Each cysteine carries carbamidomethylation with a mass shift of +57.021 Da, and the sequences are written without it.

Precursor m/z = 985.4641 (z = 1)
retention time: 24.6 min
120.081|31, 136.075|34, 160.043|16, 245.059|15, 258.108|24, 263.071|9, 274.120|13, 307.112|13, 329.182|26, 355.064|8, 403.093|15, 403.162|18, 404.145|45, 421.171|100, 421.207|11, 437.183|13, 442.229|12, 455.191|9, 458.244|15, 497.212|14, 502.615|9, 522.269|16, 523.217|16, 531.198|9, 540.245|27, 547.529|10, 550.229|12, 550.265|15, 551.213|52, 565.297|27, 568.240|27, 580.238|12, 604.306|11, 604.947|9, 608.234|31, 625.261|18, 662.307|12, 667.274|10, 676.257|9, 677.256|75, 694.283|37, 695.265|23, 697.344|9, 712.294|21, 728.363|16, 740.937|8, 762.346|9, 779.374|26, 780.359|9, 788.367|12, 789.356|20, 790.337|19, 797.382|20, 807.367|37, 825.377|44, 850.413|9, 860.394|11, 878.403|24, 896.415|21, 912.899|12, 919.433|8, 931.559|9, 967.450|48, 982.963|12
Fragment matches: 565.30 = y6; 728.36 = y7; 258.11 = b2; 421.17 = b3; 568.24 = b4; 625.26 = b5; 712.29 = b6; 825.38 = b7; 896.42 = b8; 550.23 = b4-H2O; 551.21 = b4-NH3; 608.23 = b5-NH3; 694.28 = b6-H2O; 695.27 = b6-NH3; 807.37 = b7-H2O; 878.40 = b8-H2O; 540.25 = a4; 797.38 = a7; 967.45 = precursor-H2O; 329.18 = internal-GSLA; 455.19 = internal-YFGS; 120.08 = Imm-F; 136.08 = Imm-Y
First choice: QEYFGSLAA
Probability correct: 99%
Also possible: -
Formula: C45H64N10O15; Calculated monoisotopic mass: 984.4553 Da; Intensity explained: 54%; Bond coverage: 7 of 8; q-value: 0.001; Source protein: Inosine triphosphate pyrophosphatase (ITPA, Q9BY32); Position in protein: 186-194; Taxon: Homo sapiens; Precursor neutral mass: 984.457 Da

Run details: Source organism: Homo sapiens. Experimental condition: strain: A375; material: melanoma cells; genotype: wild type; extract: MHC class I immunopeptides (mild acid elution); method: Orbitrap Astral, data dependent acquisition. Digestion: none; peptides measured without protease treatment. The peptide ions were fragmented by HCD.